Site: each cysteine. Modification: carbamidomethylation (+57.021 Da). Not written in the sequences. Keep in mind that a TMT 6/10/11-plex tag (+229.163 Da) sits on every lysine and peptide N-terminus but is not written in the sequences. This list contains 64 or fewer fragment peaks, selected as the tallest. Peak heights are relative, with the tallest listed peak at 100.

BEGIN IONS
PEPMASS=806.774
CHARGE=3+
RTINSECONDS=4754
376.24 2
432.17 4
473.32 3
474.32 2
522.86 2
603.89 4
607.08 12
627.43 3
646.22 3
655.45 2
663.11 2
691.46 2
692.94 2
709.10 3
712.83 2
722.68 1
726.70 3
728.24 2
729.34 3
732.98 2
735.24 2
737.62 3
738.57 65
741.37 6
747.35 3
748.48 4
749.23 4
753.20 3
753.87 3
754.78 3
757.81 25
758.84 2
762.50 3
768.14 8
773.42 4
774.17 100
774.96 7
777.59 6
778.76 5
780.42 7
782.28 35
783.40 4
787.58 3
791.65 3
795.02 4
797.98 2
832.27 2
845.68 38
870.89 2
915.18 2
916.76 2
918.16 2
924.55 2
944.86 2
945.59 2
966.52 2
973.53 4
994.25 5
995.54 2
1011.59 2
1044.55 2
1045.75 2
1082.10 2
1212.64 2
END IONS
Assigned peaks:
b2: 432.17
y9²⁺: 603.89
b7²⁺: 607.08
b10-H3PO4²⁺: 738.57
y5: 748.48
p-H3PO4³⁺: 774.17
y10²⁺: 782.28
y6: 845.68
y8-H3PO4: 1011.59
Peptide candidates:
1) TTPPTQKPPS(+79.97)PPMSGK (prob. 99%)
Modified residues: phosphorylation on S10; Elemental formula: C96[13C]12H180N22[15N]3O32PS; Matched intensity: 59%; Protein match: Abl interactor 2 (Abi2, P62484); Protein positions: 168-183; Organism: Mus musculus

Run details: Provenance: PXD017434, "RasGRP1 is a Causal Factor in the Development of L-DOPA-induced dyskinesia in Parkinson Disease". Organism: Mus musculus. Conditions of this sample: material: striatum; treatment: L-DOPA; extract: phosphopeptide enrichment (Fe-NTA). The proteins were cleaved with trypsin. Instrument used: Orbitrap Fusion. Fragmentation used: CID. Fragment tolerance: 0.5 m/z.